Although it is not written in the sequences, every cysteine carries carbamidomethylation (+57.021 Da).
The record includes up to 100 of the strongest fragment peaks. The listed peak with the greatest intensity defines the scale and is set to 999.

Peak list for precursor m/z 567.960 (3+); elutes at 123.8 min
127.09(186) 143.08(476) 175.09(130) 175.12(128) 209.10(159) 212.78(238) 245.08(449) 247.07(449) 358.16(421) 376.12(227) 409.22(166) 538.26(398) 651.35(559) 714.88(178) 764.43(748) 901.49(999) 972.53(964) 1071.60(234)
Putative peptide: AAMDELVAHLIEAYR
Chance of being right: 0.99
Other contenders: none
Modifications: none
Chemical formula: C75H120N20O23S
Theoretical neutral mass: 1700.8556 Da
Intensity explained: 92%
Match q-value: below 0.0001
Assignments: b2 (143.08), y1 (175.12), internal AH (209.10), internal DE (245.08), internal MD (247.07), internal DEL (358.16), internal MDE (376.12), y3 (409.22), y4 (538.26), y5 (651.35), y12^2+ (714.88), y6 (764.43), y7 (901.49), y8 (972.53), y9 (1071.60)

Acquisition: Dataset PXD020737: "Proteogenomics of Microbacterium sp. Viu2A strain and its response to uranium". The sample was taken from Microbacterium sp. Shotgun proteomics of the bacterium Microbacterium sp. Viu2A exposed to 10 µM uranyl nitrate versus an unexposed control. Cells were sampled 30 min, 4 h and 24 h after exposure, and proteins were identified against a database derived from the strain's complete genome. Experimental condition: strain: Viu2A. For digestion, trypsin was used. Instrument used: Q Exactive HF.